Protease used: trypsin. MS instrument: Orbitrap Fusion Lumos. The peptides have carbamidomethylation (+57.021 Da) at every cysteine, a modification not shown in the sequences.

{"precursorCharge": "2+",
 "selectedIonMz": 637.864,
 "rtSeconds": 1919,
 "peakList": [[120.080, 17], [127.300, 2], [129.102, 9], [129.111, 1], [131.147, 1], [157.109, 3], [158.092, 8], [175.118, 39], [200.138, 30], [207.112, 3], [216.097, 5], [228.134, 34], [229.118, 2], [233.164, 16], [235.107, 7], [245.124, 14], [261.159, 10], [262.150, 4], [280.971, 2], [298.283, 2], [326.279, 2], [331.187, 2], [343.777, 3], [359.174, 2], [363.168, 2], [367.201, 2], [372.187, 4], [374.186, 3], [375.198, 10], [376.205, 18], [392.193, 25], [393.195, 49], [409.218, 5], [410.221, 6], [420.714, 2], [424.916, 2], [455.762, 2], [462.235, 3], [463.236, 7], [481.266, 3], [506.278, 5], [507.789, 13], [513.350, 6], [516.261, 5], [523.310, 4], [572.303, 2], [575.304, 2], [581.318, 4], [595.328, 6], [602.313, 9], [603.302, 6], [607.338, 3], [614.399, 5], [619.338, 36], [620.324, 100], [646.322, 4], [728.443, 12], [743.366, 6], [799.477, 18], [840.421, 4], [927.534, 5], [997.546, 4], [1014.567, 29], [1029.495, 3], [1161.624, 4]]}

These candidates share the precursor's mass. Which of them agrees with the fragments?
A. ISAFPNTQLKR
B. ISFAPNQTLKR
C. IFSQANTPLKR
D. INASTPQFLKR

The answer is C. b and y ions with a match: 3 for A, 4 for B, 11 for C and 4 for D.

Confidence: almost certain, 99%
Peak assignments:
120.080 → imm(F)
157.109 → y1-H2O
158.092 → y1-NH3
175.118 → y1
233.164 → a2
261.159 → b2
363.168 → internal-FSQ
455.762 → y8-NH3 2+
507.789 → y9 2+
513.350 → y4
581.318 → y10 2+
614.399 → y5
728.443 → y6
799.477 → y7
927.534 → y8
997.546 → y9-NH3
1014.567 → y9
1161.624 → y10